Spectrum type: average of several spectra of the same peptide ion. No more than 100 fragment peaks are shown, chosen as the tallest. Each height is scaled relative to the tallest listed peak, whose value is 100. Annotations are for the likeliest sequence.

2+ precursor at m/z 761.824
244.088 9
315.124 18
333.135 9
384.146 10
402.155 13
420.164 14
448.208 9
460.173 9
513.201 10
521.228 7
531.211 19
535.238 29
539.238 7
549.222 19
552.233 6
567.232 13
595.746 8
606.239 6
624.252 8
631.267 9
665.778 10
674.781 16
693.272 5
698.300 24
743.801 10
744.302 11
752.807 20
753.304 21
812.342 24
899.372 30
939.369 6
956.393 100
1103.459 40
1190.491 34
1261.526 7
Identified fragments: y4 (448.21), y5 +S (535.24), y6 +Y (698.30), y7 +N (812.34), y8 +S (899.37), y9 +G (956.39), y10 +F (1103.46), y10²⁺ (552.23), y11 +S (1190.49), y11²⁺ (595.75), y12 +A (1261.53), y12²⁺ (631.27), y13²⁺ +S (674.78), b4 (333.14), b5 +S (420.16), b6 +F (567.23), b7 +G (624.25), y9-NH3 (939.37), y13-H2O²⁺ (665.78), b3-H2O (244.09), b4-H2O (315.12), b5-H2O (402.16), b6-H2O (549.22), b7-H2O (606.24), b8-H2O (693.27), a6 (539.24), precursor-H2O²⁺ (752.81), precursor-NH3²⁺ (753.30)
Best candidate: SSSASFGSNYSSGER
P(correct): 0.99
Explained intensity: 87%

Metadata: Source species: Zea mays. Fragmentation mode: CID.